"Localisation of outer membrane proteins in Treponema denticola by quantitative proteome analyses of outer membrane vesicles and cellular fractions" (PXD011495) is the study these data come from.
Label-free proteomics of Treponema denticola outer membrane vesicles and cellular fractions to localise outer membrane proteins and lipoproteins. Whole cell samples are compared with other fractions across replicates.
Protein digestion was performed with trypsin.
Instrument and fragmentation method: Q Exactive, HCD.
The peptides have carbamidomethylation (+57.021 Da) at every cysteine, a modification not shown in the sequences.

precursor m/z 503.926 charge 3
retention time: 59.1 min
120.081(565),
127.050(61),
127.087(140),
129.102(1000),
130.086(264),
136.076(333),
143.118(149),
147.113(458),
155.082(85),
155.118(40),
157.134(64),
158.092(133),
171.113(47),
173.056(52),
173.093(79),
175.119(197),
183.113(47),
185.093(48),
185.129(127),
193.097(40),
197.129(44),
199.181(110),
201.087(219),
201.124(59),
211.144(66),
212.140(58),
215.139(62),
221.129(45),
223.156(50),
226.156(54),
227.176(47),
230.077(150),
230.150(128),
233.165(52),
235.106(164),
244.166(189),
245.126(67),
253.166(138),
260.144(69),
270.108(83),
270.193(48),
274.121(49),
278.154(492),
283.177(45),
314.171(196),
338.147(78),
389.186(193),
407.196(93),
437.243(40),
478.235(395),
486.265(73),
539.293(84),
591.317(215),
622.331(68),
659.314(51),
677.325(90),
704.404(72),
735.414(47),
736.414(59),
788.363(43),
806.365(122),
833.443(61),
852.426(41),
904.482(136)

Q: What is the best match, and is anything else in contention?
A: GGDFTKAEIIAEMK (prob. 0.99)

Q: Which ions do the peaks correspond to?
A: 120.081 -> immonium F, 129.102 -> y1-H2O, 130.086 -> y1-NH3, 147.113 -> y1, 230.077 -> b3, 260.144 -> y2-H2O, 278.154 -> y2, 314.171 -> internal-AEI, 389.186 -> y3-H2O, 407.196 -> y3, 478.235 -> y4, 591.317 -> y5, 659.314 -> b7-H2O, 677.325 -> b7, 704.404 -> y6, 788.363 -> b8-H2O, 806.365 -> b8, 833.443 -> y7, 904.482 -> y8

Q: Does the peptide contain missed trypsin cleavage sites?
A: 1; cleavage was missed after K6.